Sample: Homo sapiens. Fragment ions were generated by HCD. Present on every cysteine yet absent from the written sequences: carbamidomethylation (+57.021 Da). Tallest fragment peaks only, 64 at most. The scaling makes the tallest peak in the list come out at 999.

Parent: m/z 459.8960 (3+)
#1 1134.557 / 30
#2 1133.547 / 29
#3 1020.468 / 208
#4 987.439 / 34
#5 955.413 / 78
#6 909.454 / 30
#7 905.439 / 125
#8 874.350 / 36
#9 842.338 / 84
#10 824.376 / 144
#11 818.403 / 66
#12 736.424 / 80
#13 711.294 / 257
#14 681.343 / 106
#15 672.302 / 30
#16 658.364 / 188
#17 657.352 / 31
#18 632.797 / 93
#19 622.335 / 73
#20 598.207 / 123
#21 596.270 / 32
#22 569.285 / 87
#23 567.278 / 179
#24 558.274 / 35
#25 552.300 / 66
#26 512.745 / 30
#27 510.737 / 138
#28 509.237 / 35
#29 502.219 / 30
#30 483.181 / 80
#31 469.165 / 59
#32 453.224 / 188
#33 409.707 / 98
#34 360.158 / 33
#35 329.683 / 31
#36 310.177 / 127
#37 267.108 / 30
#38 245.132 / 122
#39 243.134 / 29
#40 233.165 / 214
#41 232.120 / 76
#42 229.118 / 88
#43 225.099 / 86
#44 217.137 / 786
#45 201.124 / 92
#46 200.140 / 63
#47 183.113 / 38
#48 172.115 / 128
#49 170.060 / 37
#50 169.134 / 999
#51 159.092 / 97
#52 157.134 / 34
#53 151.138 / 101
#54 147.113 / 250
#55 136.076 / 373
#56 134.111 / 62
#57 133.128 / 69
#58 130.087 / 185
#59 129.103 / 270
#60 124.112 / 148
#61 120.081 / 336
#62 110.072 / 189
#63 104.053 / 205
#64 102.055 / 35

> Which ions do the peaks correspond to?
147.113 = y1; 310.177 = y2; 552.300 = y4; 681.343 = y5; 818.403 = y6; 409.707 = y6 2+; 905.439 = y7; 453.224 = y7 2+; 1020.468 = y8; 510.737 = y8 2+; 1133.547 = y9; 567.278 = y9 2+; 632.797 = y10 2+; 245.132 = b2; 955.413 = b8; 129.103 = y1-H2O; 130.087 = y1-NH3; 502.219 = y8-NH3 2+; 558.274 = y9-H2O 2+; 217.137 = a2; 201.124 = LD-CO internal; 225.099 = SH internal; 229.118 = LD internal; 243.134 = EL internal; 267.108 = HE internal; 360.158 = MLD internal; 469.165 = DSHE internal; 483.181 = SHEE internal; 509.237 = HEEL internal; 102.055 = imm E; 104.053 = imm M; 110.072 = imm H; 136.076 = imm Y; 1134.557 = y9 isotope

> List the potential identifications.
LMLDSHEELYK
Match probability: 99%

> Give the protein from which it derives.
Cytoplasmic dynein 1 heavy chain 1 (DYNC1H1, Q14204), residues 3042 to 3052.

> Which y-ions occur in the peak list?
y1, y2, y4, y5, y6, y7, y8, y9 and y10.

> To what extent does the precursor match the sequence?
Expected m/z 459.8955; deviation +1.1 ppm.